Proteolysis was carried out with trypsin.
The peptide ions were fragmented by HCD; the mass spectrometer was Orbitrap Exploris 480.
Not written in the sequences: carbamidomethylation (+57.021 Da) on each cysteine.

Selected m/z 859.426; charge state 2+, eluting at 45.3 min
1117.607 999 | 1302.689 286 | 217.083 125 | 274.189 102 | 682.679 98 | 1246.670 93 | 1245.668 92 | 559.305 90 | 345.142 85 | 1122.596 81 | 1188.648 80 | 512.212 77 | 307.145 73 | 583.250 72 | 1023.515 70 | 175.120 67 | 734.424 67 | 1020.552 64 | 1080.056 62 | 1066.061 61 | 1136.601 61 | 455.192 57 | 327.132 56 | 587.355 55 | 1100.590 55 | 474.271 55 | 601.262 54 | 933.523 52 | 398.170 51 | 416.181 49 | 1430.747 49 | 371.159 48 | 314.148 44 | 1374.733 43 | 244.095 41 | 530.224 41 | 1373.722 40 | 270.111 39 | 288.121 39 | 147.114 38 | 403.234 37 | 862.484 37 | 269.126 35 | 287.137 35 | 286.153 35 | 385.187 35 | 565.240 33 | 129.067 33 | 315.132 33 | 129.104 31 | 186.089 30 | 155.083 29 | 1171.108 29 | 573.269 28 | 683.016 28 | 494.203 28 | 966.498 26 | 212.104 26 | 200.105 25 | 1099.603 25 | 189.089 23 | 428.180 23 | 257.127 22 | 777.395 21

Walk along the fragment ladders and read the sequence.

At charge 2+, a precursor m/z of 859.426 gives a neutral mass of 1716.837 Da.

y series from the C-terminal end, starting value H2O + H+ (19.018):
y1 175.120: +156.102 = R
y2 274.189: +99.069 = V
y3 403.234: +129.045 = E
y4 474.271: +71.037 = A
y5 587.355: +113.084 = L/I
y6 734.424: +147.069 = F
y7 862.484: +128.060 = Q
y8 933.523: +71.039 = A
y9 1020.552: +87.029 = S
y10 1117.607: +97.055 = P
y11 1188.648: +71.041 = A
y12 1245.668: +57.020 = G
y13 1302.689: +57.021 = G
y14 1373.722: +71.033 = A
y15 1430.747: +57.025 = G
Last y -> MH+ (whole peptide): 287.10 = a gap, left open

b fragments, read from the N-terminus, starting with one proton (1.007):
b2 217.083: +216.076 = a gap (could be D + T, or E + S, in either order)
b3 288.121: +71.038 = A
b4 345.142: +57.021 = G
b5 416.181: +71.039 = A
b? 530.224: +114.043 = a mass that would fit N, or G + G
b? 601.262: +71.038 = A

Together the steps give [216.076 Da]AGAGGAPSAQFLAEVR, with each open stretch written as its mass. Leu and Ile weigh the same, so both are written L.

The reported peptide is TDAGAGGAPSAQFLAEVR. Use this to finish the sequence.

216.076: TD, 216.075 by calculation
The whole peptide comes to 1716.843 Da, against 1716.837 measured.

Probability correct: 0.99
Fragment assignments: y_10+ 1117.61 | y_13+ 1302.69 | b_2+ 217.08 | y_2+ 274.19 | y_12+ isotope 1246.67 | y_12+ 1245.67 | y_10++ 559.31 | b_4+ 345.14 | y_11+ 1188.65 | b_7-H2O+ 512.21 | b_8-H2O+ 583.25 | y_1+ 175.12 | y_6+ 734.42 | y_9+ 1020.55 | b_6-H2O+ 455.19 | b_4-H2O+ 327.13 | y_5+ 587.36 | y_10-NH3+ 1100.59 | y_4+ 474.27 | b_8+ 601.26 | y_8+ 933.52 | b_5-H2O+ 398.17 | b_5+ 416.18 | y_15+ 1430.75 | y_14+ isotope 1374.73 | internal DAG 244.10 | b_7+ 530.22 | y_14+ 1373.72 | b_3-H2O+ 270.11 | b_3+ 288.12 | y_3+ 403.23 | y_7+ 862.48 | internal SAQ-H2O 269.13 | internal SAQ 287.14 | internal AG 129.07 | internal DAGA 315.13 | internal GAG 186.09 | a_8+ 573.27 | internal AQ 200.11 | y_10-H2O+ 1099.60 | a_2+ 189.09 | internal AGAG 257.13